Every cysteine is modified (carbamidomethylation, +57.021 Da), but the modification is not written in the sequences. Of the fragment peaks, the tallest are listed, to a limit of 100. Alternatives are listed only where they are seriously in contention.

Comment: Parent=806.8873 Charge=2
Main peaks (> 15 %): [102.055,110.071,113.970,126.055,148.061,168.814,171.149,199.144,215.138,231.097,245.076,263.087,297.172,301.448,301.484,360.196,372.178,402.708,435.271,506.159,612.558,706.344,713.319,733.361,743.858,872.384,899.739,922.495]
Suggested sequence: VVVHKETELEEGDE, 0.90
Mods: none | Calculated mass: 1611.7628 Da | Share of listed intensity explained: 48% | Backbone bonds with an ion: 5 of 13 | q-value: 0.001 | Measured neutral mass: 1611.760 Da
What each peak is:
b2 199.14
a2 171.15
y1 148.06
b4 435.27
y2 263.09
y2-H2O 245.08
immonium E 102.06
immonium H 110.07
b8 922.50
b13^2 733.36
int. ET 231.10
int. ELE 372.18

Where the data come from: Sample organism: Sus scrofa domesticus. The digesting enzyme was trypsin. Instrument = Q Exactive HF; fragmentation = HCD.